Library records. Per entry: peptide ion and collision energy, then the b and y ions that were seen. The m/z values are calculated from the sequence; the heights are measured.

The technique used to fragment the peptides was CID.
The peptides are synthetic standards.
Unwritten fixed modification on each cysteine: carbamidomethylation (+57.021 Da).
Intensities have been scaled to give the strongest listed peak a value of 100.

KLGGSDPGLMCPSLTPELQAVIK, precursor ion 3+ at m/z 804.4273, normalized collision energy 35
242.186|0.6 b2
260.197|1.2 y2
299.208|0.7 b3
328.174|1.0 b7^2
336.226|0.4 y6^2
356.229|0.6 b4
359.265|2.0 y3
400.747|1.8 y7^2
413.227|0.7 b9^2
430.302|4.2 y4
443.261|2.0 b5
449.274|15.8 y8^2
499.798|6.3 y9^2
556.340|1.7 y10^2
558.288|23.9 b6
558.361|23.9 y5
558.762|23.9 b11^2
607.289|3.0 b12^2
648.382|38.6 y12^2
650.805|3.4 b13^2
655.341|3.1 b7
671.445|4.9 y6
707.347|24.2 b14^2
712.362|9.2 b8
728.397|20.7 y13^2
757.871|100.0 b15^2
793.918|4.9 y14^2
825.446|7.8 b9
850.460|1.8 y15^2
897.540|81.2 y8
927.460|11.9 b18^2
927.497|11.9 y17^2
956.487|15.6 b10
985.010|3.0 y18^2
991.490|7.0 b19^2
998.588|32.2 y9
1027.008|4.2 b20^2
1028.526|1.9 y19^2
1076.542|12.0 b21^2
1085.548|9.1 y21^2
1111.672|4.6 y10
1116.518|21.0 b11
1133.084|10.1 b22^2
1142.090|0.8 y22^2
1198.704|1.8 y11
1213.570|0.6 b12
1295.757|18.0 y12
1300.602|0.8 b13
1413.687|1.3 b14
1455.788|0.5 y13
1514.734|2.3 b15
1586.828|0.2 y14

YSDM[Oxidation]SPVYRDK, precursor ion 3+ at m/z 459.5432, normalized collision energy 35
147.113|1.3 y1
209.624|0.1 y3^2
251.103|8.6 b2
262.140|0.4 y2
291.156|1.3 y4^2
340.690|0.6 y5^2
366.130|1.5 b3
389.216|4.0 y6^2
418.241|1.6 y3
432.732|8.6 y7^2
506.250|8.5 y8^2
513.165|0.9 b4
558.245|0.6 b9^2
563.763|77.1 y9^2
581.304|6.4 y4
600.197|1.5 b5
607.280|100.0 y10^2
615.758|3.1 b10^2
680.373|1.3 y5
697.250|0.8 b6
777.425|1.5 y6
796.318|0.5 b7
864.457|0.9 y7
959.382|0.1 b8

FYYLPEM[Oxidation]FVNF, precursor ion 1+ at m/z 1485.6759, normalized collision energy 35
474.202|1.3 b3
526.266|0.7 y4
587.286|1.3 b4
673.301|2.8 y5
684.339|1.7 b5
802.344|0.5 y6
813.382|3.3 b6
899.397|100.0 y7
960.417|9.1 b7
1012.481|26.8 y8
1107.486|18.3 b8
1175.544|13.1 y9
1206.554|52.4 b9
1320.597|27.1 b10
1338.608|1.0 y10

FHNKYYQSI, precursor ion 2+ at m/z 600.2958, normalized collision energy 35
219.134|10.6 y2
285.135|84.8 b2
345.672|0.3 b5^2
347.193|8.4 y3
399.178|12.2 b3
401.211|7.6 y6^2
427.203|1.6 b6^2
458.232|1.6 y7^2
491.233|24.2 b7^2
510.256|10.2 y4
526.762|89.2 y8^2
527.273|36.2 b4
534.749|87.1 b8^2
673.319|13.8 y5
690.336|15.4 b5
801.414|34.3 y6
853.399|24.0 b6
915.457|100.0 y7
981.458|35.7 b7
1052.516|1.4 y8
1068.490|1.6 b8

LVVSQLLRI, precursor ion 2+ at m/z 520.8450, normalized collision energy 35
213.160|18.4 b2
288.203|27.6 y2
312.228|7.4 b3
321.719|0.4 y5^2
365.235|0.1 y6^2
399.260|7.0 b4
401.287|12.0 y3
414.769|11.6 y7^2
455.298|100.0 b8^2
464.303|0.6 y8^2
514.371|8.6 y4
527.319|1.0 b5
640.403|7.6 b6
642.430|5.4 y5
729.462|21.3 y6
753.487|17.6 b7
828.530|40.5 y7
909.588|10.2 b8
927.599|0.5 y8

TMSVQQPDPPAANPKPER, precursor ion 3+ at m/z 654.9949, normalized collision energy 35
201.111|0.3 y3^2
233.095|2.0 b2
304.162|0.2 y2
313.685|0.4 y5^2
320.127|1.7 b3
370.706|0.3 y6^2
401.214|7.7 y3
406.225|0.6 y7^2
419.196|2.4 b4
490.270|0.6 y9^2
529.309|5.2 y4
538.796|59.0 y10^2
547.254|5.7 b5
596.309|3.0 y11^2
626.362|1.1 y5
644.836|100.0 y12^2
675.313|13.4 b6
708.865|16.5 y13^2
740.405|0.7 y6
772.894|23.6 y14^2
811.442|0.6 y7
822.429|5.4 y15^2
830.412|0.4 b16^2
865.945|20.3 y16^2
882.479|1.0 y8
887.393|3.6 b8
894.933|1.1 b17^2
931.465|0.2 y17^2
979.532|0.3 y9
984.445|0.3 b9
1076.585|4.3 y10
1081.498|0.1 b10
1152.535|0.2 b11
1191.612|0.1 y11
1223.573|0.1 b12
1288.664|0.2 y12
1337.615|0.1 b13

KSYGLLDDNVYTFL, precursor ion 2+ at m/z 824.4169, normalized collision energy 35
279.170|30.4 y2
379.198|1.7 b3
380.218|14.3 y3
389.211|0.1 b7^2
436.219|1.7 b4
503.746|0.3 b9^2
543.281|24.7 y4
549.303|23.9 b5
553.280|1.7 b10^2
634.812|4.0 b11^2
642.350|5.3 y5
662.387|31.7 b6
685.335|32.6 b12^2
756.393|4.7 y6
758.870|100.0 b13^2
777.414|15.2 b7
871.420|2.9 y7
892.441|12.5 b8
986.447|9.4 y8
1006.484|8.8 b9
1099.531|15.5 y9
1105.552|77.1 b10
1212.615|1.3 y10
1268.616|79.4 b11
1269.636|37.0 y11
1369.663|76.3 b12
1432.699|4.1 y12
1516.732|1.8 b13
1519.731|0.2 y13

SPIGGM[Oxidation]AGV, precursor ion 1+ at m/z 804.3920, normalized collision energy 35
246.145|0.7 y3
298.176|6.4 b3
355.198|3.3 b4
393.180|7.3 y4
412.219|10.6 b5
450.202|11.7 y5
507.223|47.0 y6
559.254|34.6 b6
620.307|37.9 y7
630.292|100.0 b7
687.313|51.4 b8
717.360|14.8 y8

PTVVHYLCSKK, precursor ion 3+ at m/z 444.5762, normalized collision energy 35
138.108|0.1 y2^2
147.113|9.1 y1
199.108|13.9 b2
267.655|22.7 b5^2
275.208|1.4 y2
298.176|5.9 b3
318.181|1.6 y5^2
349.187|27.5 b6^2
362.240|3.3 y3
397.245|6.8 b4
399.713|26.9 y6^2
405.729|10.8 b7^2
468.242|15.4 y7^2
485.744|3.8 b8^2
517.776|13.4 y8^2
522.270|22.1 y4
529.260|2.3 b9^2
534.303|27.6 b5
567.310|55.1 y9^2
593.308|19.1 b10^2
617.834|100.0 y10^2
635.354|21.4 y5
697.367|7.0 b6
798.418|17.6 y6
810.451|4.8 b7
935.477|1.5 y7
970.482|4.7 b8
1034.545|0.3 y8
1057.514|3.9 b9